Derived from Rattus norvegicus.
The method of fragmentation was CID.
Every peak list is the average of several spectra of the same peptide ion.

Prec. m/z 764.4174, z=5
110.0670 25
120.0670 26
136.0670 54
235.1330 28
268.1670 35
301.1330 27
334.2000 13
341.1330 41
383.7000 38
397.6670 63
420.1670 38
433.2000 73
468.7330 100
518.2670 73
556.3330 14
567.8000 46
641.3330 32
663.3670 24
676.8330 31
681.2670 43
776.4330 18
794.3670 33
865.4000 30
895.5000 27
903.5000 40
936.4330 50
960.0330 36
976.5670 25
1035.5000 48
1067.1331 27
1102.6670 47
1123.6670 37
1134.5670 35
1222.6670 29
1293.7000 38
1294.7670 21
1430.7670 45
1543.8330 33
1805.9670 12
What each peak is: 663.3670 = y5; 776.4330 = y6 +I; 976.5670 = y8 +SL; 1123.6670 = y9 +F; 1222.6670 = y10 +V; 1293.7000 = y11 +A; 1430.7670 = y12 +H; 1543.8330 = y13 +I; 1805.9670 = y15 +YV; 903.5000 = y15++; 960.0330 = y16++ +L; 1067.1331 = y18++ +TL; 1102.6670 = y19++ +A; 895.5000 = y23+++; 301.1330 = b2 +HY; 681.2670 = b5 +HEN; 341.1330 = b5++; 794.3670 = b6 +I; 397.6670 = b6++; 865.4000 = b7 +A; 433.2000 = b7++; 936.4330 = b8 +A; 468.7330 = b8++; 1035.5000 = b9 +V; 518.2670 = b9++; 1134.5670 = b10 +V; 567.8000 = b10++; 641.3330 = b11++ +F; 676.8330 = b12++ +A; 420.1670 = b3-H2O; 110.0670 = a1
Rank 1: HYHENIAAVVFAYVATLLYVIHAVFSLIRWKSS
Confidence: 99%
Lower-ranked matches: none
Elemental formula: C184H273N45O44
Calculated mass: 3817.0508 Da
Explained intensity: 84%
Bond coverage: 21 of 32
Taxon: Rattus norvegicus
Order taken from the database: H1-Y2, H3-N5, Y13-V14, T16-L17, Y19-V20, S26-L27, R29-S33